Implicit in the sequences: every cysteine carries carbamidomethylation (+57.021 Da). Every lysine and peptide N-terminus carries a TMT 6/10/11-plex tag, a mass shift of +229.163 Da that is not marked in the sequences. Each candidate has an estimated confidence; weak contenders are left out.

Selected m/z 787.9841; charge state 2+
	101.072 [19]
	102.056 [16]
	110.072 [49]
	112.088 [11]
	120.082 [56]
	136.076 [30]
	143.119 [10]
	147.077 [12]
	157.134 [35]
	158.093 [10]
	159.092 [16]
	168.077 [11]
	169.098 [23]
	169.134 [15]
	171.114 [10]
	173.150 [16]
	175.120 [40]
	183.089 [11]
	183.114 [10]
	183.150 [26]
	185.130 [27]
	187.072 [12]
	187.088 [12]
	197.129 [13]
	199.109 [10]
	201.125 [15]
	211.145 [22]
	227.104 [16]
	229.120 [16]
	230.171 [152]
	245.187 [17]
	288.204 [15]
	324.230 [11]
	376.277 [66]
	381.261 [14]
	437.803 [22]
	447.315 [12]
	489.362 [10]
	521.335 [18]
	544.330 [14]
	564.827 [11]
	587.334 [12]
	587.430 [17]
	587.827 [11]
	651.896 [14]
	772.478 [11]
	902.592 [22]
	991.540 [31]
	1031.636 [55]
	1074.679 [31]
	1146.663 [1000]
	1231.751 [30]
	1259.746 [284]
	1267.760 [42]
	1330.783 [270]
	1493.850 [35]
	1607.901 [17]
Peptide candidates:
1. KAMLEDIAIL (confident, 98%)
Monoisotopic mass: 1573.9519 Da
Error: +1.1 ppm
Share of listed intensity explained: 70%
From protein: Chaperonin GroEL (groEL, Q0KDR7)
Cleavage: one end was not made by the enzyme
Stretches of unproven order: A2-L4
Peak assignments:
	101.072 [19] "none"
	102.056 [16] "imm. E"
	110.072 [49] "none"
	112.088 [11] "none"
	120.082 [56] "none"
	136.076 [30] "none"
	143.119 [10] "none"
	147.077 [12] "none"
	157.134 [35] "IA-CO internal"
	158.093 [10] "none"
	159.092 [16] "none"
	168.077 [11] "none"
	169.098 [23] "none"
	169.134 [15] "none"
	171.114 [10] "none"
	173.150 [16] "none"
	175.120 [40] "none"
	183.089 [11] "none"
	183.114 [10] "none"
	183.150 [26] "none"
	185.130 [27] "IA internal"
	187.072 [12] "none"
	187.088 [12] "none"
	197.129 [13] "none"
	199.109 [10] "none"
	201.125 [15] "DI-CO internal"
	211.145 [22] "none"
	227.104 [16] "none"
	229.120 [16] "DI internal"
	230.171 [152] "cleaved tag"
	245.187 [17] "y2"
	288.204 [15] "none"
	324.230 [11] "none"
	376.277 [66] "none"
	381.261 [14] "none"
	437.803 [22] "none"
	447.315 [12] "none"
	489.362 [10] "none"
	521.335 [18] "none"
	544.330 [14] "none"
	564.827 [11] "b6-H2O++"
	587.334 [12] "none"
	587.430 [17] "b1"
	587.827 [11] "none"
	651.896 [14] "none"
	772.478 [11] "b3-NH3"
	902.592 [22] "b4"
	991.540 [31] "none"
	1031.636 [55] "b5"
	1074.679 [31] "none"
	1146.663 [1000] "b6"
	1231.751 [30] "a7"
	1259.746 [284] "b7"
	1267.760 [42] "none"
	1330.783 [270] "b8"
	1493.850 [35] "none"
	1607.901 [17] "none"

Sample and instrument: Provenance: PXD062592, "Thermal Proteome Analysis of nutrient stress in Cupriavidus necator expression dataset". The origin of the sample is Cupriavidus necator H16. Experimental condition: strain: H16; material: cells. Enzyme: trypsin. The data come from Q Exactive. The peak lists were processed by MaxQuant, which moves fragments of known charge to their 1+ m/z.